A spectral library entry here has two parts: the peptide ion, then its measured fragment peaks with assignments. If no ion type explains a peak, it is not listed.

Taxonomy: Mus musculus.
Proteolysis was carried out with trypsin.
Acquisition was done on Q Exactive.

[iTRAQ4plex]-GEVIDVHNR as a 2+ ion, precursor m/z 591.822
110.071; 44 "Imm-H" / 145.109; 100 "tag ion" /
175.119; 73 "y1" / 303.178; 30 "a2" /
331.173; 76 "b2" / 402.247; 25 "a3" /
409.194; 20 "y3-NH3" / 430.242; 60 "b3" /
525.289; 92 "y4" / 640.316; 28 "y5" /
658.354; 74 "b5" / 753.401; 30 "y6" /
852.469; 22 "y7"
Estimated probability: 0.99

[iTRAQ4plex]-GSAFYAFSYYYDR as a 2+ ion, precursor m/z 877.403
120.081; 22 "Imm-F" / 136.076; 70 "Imm-Y" /
145.109; 20 "tag ion" / 158.092; 13 "y1-NH3" /
174.134; 12 "a1" / 175.119; 91 "y1" /
202.129; 23 "b1" / 261.168; 20 "a2" /
273.120; 15 "y2-NH3" / 289.162; 43 "b2" /
299.138; 16 "int YY-CO" / 327.134; 12 "int YY" /
332.205; 45 "a3" / 342.190; 14 "b3-H2O" /
360.200; 100 "b3" / 382.176; 12 "int AFY" /
436.181; 13 "y3-NH3" / 453.209; 10 "y3" /
479.273; 51 "a4" / 507.268; 62 "b4" /
642.337; 17 "a5" / 670.333; 27 "b5" /
741.371; 23 "b6" / 866.368; 18 "y6" /
1013.438; 19 "y7" / 1084.472; 31 "y8" /
1247.536; 32 "y9" / 1394.604; 12 "y10"
Estimated probability: 0.99

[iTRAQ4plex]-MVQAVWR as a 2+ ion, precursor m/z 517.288
145.108; 66 "tag ion" / 158.093; 23 "y1-NH3" /
159.092; 41 "Imm-W" / 175.119; 100 "y1" /
248.155; 13 "a1" / 276.150; 28 "b1" /
299.171; 17 "int VQA" / 344.172; 27 "y2-NH3" /
375.219; 10 "b2" / 503.278; 25 "b3" /
531.304; 23 "y4" / 574.315; 43 "b4" /
659.363; 42 "y5" / 673.382; 14 "b5" /
758.431; 84 "y6"
Estimated probability: 0.99

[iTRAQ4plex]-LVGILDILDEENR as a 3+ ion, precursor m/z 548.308
145.108; 10 "tag ion" / 158.092; 6 "y1-NH3" /
175.119; 26 "y1" / 201.123; 13 "int LD-CO" /
217.082; 4 "int DE-CO" / 229.118; 17 "int LD" /
230.198; 4 "a1" / 245.076; 7 "int DE" /
258.193; 13 "b1" / 272.135; 11 "y2-NH3" /
289.162; 25 "y2" / 357.262; 12 "b2" /
414.283; 52 "b3" / 418.204; 15 "y3" /
499.372; 20 "a4" / 527.367; 55 "b4" /
529.236; 7 "y4-H2O" / 640.452; 13 "b5" /
645.247; 5 "y5-NH3" / 662.274; 77 "y5" /
755.479; 100 "b6" / 775.358; 43 "y6" /
868.561; 4 "b7" / 888.439; 7 "y7" /
1003.470; 7 "y8"
Estimated probability: 0.99

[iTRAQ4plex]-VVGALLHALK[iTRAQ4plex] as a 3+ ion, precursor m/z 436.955
110.071; 58 "Imm-H" / 145.109; 24 "tag ion" /
209.103; 8 "int HA" / 244.177; 10 "b1" /
291.215; 100 "y1" / 306.701; 17 "y4 2+" /
400.268; 18 "b3" / 404.299; 43 "y2" /
443.309; 9 "a4" / 471.305; 66 "b4" /
475.336; 44 "y3" / 584.389; 29 "b5" /
612.394; 12 "y4"
Estimated probability: 0.90